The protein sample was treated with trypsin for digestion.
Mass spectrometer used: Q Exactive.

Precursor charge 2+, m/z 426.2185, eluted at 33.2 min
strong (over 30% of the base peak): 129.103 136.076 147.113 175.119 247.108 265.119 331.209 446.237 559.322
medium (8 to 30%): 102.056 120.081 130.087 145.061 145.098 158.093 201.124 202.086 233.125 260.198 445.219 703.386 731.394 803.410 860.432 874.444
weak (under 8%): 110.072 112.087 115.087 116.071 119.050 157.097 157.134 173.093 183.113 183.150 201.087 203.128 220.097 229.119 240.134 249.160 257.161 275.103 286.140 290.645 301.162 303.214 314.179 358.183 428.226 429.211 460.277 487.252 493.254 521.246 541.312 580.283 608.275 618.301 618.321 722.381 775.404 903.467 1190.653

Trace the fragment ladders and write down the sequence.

The 2+ precursor at m/z 426.2185 corresponds to a neutral mass of 850.422 Da.

Here is the y series, read from the C-terminus and starting from water plus a proton (19.018):
y1 175.119: +156.101 = R
y(n) 331.209: +156.090 = possibly R, or G + V (order not shown)
y(n) 446.237: +115.028 = D
y(n) 559.322: +113.085 = L/I
y(n) 722.381: +163.059 = Y
From the final y ion to the whole peptide (MH+): 129.05 = E

These steps get as far as EYLD<156.090>R, leaving the gaps open. Any L could be I.

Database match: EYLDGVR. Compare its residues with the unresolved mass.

- GV: calculated 156.090, observed 156.090
Total: 850.418 Da calculated, 850.422 Da from the precursor.

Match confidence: confident, 99%
Peak assignments: 102.056 = a(1), 112.087 = imm. R-NH3, 129.103 = internal GV-CO, 136.076 = imm. Y, 157.097 = internal GV, 158.093 = y(1)-NH3, 175.119 = y(1), 201.124 = internal LD-CO, 229.119 = internal LD, 257.161 = y(2)-NH3, 265.119 = a(2), 275.103 = b(2)-H2O, 286.140 = internal LDG, 314.179 = y(3)-NH3, 331.209 = y(3), 428.226 = y(4)-H2O, 429.211 = y(4)-NH3, 446.237 = y(4), 541.312 = y(5)-H2O, 559.322 = y(5), 722.381 = y(6)